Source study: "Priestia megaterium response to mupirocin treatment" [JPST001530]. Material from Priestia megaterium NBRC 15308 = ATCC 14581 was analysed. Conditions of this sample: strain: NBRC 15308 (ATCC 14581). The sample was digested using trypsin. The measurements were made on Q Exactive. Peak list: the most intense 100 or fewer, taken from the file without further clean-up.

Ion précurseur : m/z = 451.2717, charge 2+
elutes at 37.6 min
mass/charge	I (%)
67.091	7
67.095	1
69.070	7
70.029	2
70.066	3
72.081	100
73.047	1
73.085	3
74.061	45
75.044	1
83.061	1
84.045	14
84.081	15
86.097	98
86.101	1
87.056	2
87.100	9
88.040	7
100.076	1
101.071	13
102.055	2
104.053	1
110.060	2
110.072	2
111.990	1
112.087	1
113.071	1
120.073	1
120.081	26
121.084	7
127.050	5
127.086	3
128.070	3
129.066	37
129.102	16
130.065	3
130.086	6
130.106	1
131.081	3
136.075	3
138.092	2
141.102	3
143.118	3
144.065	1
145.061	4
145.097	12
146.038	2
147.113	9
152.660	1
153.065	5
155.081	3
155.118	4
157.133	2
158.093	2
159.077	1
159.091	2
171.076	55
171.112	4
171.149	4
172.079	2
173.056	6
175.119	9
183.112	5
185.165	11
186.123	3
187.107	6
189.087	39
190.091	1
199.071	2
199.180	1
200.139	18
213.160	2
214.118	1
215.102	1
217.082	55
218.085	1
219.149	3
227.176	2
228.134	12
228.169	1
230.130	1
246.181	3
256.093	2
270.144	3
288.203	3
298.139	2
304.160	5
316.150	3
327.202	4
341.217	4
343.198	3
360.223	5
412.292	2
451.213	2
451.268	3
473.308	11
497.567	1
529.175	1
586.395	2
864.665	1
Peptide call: TDVILNVK [almost certain, 99%]
PTMs: none | Formula: C40H72N10O13 | Calculated monoisotopic mass: 900.5280 Da | Explained intensity: 62% | Bond coverage: 6 of 7 | Protein match: Beta sliding clamp (dnaN, A0A0B6AHH8) | Location: 262-269 | Protein's organism: Priestia megaterium | Neutral mass: 900.529 Da | Order not shown by the fragments: T1-D2
Assignments: y1 +K 147.11, y2 +V 246.18, y3 +N 360.22, y4 +L 473.31, y5 +I 586.40, b2 +TD 217.08, b3 +V 316.15, y1-H2O 129.10, y1-NH3 130.09, y2-H2O 228.17, y3-NH3 343.20, b2-H2O 199.07, b3-H2O 298.14, a1 74.06, a2 189.09, precursor++ 451.27, int. VI-CO 185.17, int. NV-CO 186.12, int. DV-CO 187.11, int. IL-CO 199.18, int. LN-CO 200.14, int. VI 213.16, int. NV 214.12, int. DV 215.10, int. IL 227.18, int. LN 228.13, int. LNV 327.20, int. ILN 341.22, imm(V) 72.08, imm(K-NH3) 84.08, imm(L/I) 86.10, imm(N) 87.06, imm(D) 88.04, imm(V) 13C 73.09, imm(L/I) 13C 87.10, y1-H2O 13C 130.11, a2 13C 190.09, b2 13C 218.09